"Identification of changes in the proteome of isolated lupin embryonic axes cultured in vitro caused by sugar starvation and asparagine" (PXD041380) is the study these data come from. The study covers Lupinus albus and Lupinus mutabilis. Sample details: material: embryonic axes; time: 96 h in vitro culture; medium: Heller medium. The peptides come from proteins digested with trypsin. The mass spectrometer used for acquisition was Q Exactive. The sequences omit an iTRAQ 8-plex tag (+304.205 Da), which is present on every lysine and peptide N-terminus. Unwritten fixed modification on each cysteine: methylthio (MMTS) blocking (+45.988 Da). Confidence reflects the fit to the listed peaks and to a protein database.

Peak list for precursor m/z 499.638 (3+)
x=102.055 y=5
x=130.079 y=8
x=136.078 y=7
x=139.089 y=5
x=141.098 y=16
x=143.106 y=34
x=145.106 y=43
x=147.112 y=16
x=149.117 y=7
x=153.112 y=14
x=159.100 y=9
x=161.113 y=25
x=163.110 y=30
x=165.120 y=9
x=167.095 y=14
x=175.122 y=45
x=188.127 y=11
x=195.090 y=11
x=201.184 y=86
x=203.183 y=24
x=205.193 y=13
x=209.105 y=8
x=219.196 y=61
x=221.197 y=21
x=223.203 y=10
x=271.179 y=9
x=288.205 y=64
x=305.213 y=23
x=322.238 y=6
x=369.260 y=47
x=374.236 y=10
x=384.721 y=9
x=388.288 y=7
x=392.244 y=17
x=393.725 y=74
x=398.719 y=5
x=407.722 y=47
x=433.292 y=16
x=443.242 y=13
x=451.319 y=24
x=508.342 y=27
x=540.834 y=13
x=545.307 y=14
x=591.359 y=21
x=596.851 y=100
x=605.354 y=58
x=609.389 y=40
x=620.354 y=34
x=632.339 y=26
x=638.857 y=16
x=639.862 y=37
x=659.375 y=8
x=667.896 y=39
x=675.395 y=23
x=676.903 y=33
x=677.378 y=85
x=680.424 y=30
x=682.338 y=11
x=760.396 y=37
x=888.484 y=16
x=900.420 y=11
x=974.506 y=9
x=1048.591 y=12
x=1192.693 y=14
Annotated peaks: 175.122 -> y1 | 288.205 -> y2 | 545.307 -> y5 | 632.339 -> y6 | 760.396 -> y7 | 369.260 -> b1^2+ | 433.292 -> b2^2+ | 540.834 -> b5^2+ | 605.354 -> b6^2+ | 271.179 -> y2-17 | 1192.693 -> b6-17 | 596.851 -> b6-17^2+ | 102.055 -> immonium E | 305.213 -> cleaved tag
Leading candidate: KQSAGELR
How sure: very high
PTMs: only the fixed ones | Explained intensity: 29% | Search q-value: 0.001